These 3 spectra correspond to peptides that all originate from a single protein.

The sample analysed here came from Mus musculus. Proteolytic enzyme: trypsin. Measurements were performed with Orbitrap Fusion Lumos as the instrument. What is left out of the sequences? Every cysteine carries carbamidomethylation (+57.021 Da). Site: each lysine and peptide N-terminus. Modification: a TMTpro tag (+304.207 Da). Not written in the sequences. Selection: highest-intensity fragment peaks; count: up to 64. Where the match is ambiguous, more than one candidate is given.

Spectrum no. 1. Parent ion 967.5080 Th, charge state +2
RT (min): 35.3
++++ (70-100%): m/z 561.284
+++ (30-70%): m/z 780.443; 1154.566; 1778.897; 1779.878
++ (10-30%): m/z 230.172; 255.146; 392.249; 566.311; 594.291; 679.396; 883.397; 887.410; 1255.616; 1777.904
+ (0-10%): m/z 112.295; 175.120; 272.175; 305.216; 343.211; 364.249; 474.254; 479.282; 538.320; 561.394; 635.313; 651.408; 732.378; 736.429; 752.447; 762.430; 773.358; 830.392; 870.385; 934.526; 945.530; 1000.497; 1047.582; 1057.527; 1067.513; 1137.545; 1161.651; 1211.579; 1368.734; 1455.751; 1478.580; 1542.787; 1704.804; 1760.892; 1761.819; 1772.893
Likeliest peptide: SSSLTPGLGGPDSMAPR (confidence 99%)
Peak labels: 175.120 y_1+, 272.175 y_2+, 343.211 y_3+, 474.254 y_4+, 561.284 y_5+, 773.358 y_7+, 830.392 y_8+, 887.410 y_9+, 1000.497 y_10+, 1057.527 y_11+, 1154.566 y_12+, 1255.616 y_13+, 1455.751 y_15+, 1542.787 y_16+, 392.249 b_1+, 479.282 b_2+, 566.311 b_3+, 679.396 b_4+, 780.443 b_5+, 934.526 b_7+, 1161.651 b_10+, 255.146 y_2-NH3+, 870.385 y_9-NH3+, 1137.545 y_12-NH3+, 762.430 b_5-H2O+, 364.249 a_1+, 538.320 a_3+, 651.408 a_4+, 752.447 a_5+, 305.216 cleaved tag

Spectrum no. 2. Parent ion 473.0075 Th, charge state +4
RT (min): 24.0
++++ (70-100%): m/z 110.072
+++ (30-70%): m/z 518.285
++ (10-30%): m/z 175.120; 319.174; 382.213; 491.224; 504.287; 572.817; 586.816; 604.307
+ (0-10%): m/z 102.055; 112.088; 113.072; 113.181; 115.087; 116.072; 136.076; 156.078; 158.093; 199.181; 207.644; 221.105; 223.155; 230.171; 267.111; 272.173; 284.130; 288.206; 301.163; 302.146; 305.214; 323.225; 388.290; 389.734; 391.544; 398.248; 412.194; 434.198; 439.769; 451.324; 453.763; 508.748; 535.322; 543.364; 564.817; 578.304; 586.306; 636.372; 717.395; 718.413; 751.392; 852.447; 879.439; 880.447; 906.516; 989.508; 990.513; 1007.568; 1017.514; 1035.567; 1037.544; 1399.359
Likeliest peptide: RVMSQEHLLGDGSR (confidence 99%)
Peak labels: 175.120 y_1+, 319.174 y_3+, 434.198 y_4+, 491.224 y_5+, 604.307 y_6+, 717.395 y_7+, 389.734 b_4++, 906.516 b_5+, 453.763 b_5++, 1035.567 b_6+, 518.285 b_6++, 586.816 b_7++, 391.544 b_7+++, 158.093 y_1-NH3+, 301.163 y_3-H2O+, 302.146 y_3-NH3+, 543.364 b_2-NH3+, 578.304 b_7-NH3++, 1007.568 a_6+, 267.111 int(EH), 102.055 immonium E, 110.072 immonium H, 112.088 immonium R-NH3, 305.214 cleaved tag

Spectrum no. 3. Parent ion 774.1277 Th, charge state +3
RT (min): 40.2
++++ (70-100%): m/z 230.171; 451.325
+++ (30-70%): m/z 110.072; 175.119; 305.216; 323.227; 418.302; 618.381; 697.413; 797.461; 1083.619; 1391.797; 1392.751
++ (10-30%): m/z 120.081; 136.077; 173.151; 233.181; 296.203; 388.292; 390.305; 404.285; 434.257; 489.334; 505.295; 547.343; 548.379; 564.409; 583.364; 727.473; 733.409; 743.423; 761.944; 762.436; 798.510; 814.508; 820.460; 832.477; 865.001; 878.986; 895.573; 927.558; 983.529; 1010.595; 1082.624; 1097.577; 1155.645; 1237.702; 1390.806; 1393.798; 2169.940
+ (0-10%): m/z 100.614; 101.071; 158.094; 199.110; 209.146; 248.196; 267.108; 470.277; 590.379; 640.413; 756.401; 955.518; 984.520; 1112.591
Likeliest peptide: LAEKDLDEAYLK (confidence 98%)
Peak labels: 451.325 y_1+, 564.409 y_2+, 727.473 y_3+, 798.510 y_4+, 927.558 y_5+, 1155.645 y_7+, 418.302 b_1+, 489.334 b_2+, 618.381 b_3+, 583.364 b_5++, 1393.798 b_7+, 697.413 b_7++, 761.944 b_8++, 797.461 b_9++, 878.986 b_10++, 390.305 a_1+, 590.379 a_3+, 136.077 immonium Y, 305.216 cleaved tag

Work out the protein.
Protein shisa-7 (Shisa7, Q8C3Q5).

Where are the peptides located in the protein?
SSSLTPGLGGPDSMAPR (248-264), LAEKDLDEAYLK (345-356), RVMSQEHLLGDGSR (402-415).

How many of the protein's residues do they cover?
In residues: 43 of 558, or 8%.